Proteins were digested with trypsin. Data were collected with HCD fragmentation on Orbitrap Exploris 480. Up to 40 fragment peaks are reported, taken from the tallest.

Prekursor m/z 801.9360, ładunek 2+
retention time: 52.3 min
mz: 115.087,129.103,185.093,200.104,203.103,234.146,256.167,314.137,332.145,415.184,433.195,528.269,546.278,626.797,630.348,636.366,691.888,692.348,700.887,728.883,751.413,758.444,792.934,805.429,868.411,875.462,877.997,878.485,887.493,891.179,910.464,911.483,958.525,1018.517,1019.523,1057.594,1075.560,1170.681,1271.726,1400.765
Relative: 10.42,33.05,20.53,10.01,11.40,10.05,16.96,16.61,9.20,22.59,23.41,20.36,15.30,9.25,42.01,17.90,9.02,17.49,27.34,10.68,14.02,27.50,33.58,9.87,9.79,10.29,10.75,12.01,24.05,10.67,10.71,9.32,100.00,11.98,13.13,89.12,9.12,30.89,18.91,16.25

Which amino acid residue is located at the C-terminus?
That is lysine (K).

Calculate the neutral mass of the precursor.
1601.857 Da, i.e. (m/z − 1.00728) × 2.

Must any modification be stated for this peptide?
None to report.

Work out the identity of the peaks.
630.348 -> y5; 758.444 -> y6; 887.493 -> y7; 958.525 -> y8; 1057.594 -> y9; 1170.681 -> y10; 1271.726 -> y11; 636.366 -> y11++; 1400.765 -> y12; 700.887 -> y12++; 751.413 -> y13++; 203.103 -> b2; 332.145 -> b3; 433.195 -> b4; 546.278 -> b5; 728.883 -> b13++; 129.103 -> y1-H2O; 691.888 -> y12-H2O++; 185.093 -> b2-H2O; 314.137 -> b3-H2O; 415.184 -> b4-H2O; 528.269 -> b5-H2O; 792.934 -> precursor-H2O++

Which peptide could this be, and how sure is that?
- TTETLVAEKPEKEK (very high, 99%)

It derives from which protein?
Chaperonin GroEL (groL, A0A6N7INE3, Desulfofundulus thermobenzoicus), residues 515 to 528; it is shared, with other genes numbering 1.

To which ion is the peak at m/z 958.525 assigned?
Peak at m/z 958.525, assigned y8: the last 8 residues (AEKPEKEK), charge 1+.

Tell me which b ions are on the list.
b2, b3, b4, b5 and b13.

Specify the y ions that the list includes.
y5, y6, y7, y8, y9, y10, y11, y12 and y13.